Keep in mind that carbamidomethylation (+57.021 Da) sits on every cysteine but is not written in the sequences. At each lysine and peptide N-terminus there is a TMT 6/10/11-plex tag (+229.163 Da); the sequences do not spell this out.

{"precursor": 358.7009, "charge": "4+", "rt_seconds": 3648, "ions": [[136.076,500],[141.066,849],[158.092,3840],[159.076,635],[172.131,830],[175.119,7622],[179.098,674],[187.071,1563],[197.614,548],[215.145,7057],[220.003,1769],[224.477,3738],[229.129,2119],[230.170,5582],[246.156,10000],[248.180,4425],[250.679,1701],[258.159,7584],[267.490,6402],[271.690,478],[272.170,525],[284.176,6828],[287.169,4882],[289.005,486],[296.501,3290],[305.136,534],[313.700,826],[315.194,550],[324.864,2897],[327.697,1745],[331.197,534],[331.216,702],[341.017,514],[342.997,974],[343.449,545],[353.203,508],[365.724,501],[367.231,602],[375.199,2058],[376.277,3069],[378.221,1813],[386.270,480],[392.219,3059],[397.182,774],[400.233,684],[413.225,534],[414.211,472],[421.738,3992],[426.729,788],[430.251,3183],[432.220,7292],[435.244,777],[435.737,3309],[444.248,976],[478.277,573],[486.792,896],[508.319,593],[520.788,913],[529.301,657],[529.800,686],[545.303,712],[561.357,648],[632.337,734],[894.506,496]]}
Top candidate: RREESLGEAR
Confidence: very strong, 99%
Modified residues: only the fixed ones
Molecular formula: C55[13C]4H103N20[15N]O20
Monoisotopic mass: 1430.7793 Da
Share of listed intensity explained: 52%
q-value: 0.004
From protein: Spectrin beta chain, non-erythrocytic 2 (SPTBN2, O15020)
Protein's organism: Homo sapiens
Measured neutral mass: 1430.774 Da
Order not fixed by the main ion series: none
Peak annotations: 158.09: y1-NH3 | 159.08: internal GE-CO | 175.12: y1 | 179.10: y3-H2O^2 | 187.07: internal GE | 224.48: b3^3 | 229.13: y2-NH3 | 230.17: tag ion | 246.16: y2 | 267.49: b4^3 | 271.69: b2^2 | 296.50: b5^3 | 327.70: b3-NH3^2 | 353.20: b7^3 | 375.20: y3 | 386.27: b1 | 392.22: b4-NH3^2 | 414.21: y4-H2O | 432.22: y4 | 435.24: b5-H2O^2 | 435.74: b5-NH3^2 | 444.25: b5^2 | 520.79: b7-NH3^2 | 529.30: b7^2 | 529.80: b7^2 13C | 545.30: y5 | 632.34: y6

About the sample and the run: The sample material stems from Homo sapiens. The sample: material: lung tissue; clinical group: never-smoker lung adenocarcinoma without EGFR or ALK alteration; extract: tryptic peptides, high-pH reversed-phase fraction, global proteome; fraction: 7. Peptides were produced with trypsin as the protease. Setup: Q Exactive, HCD.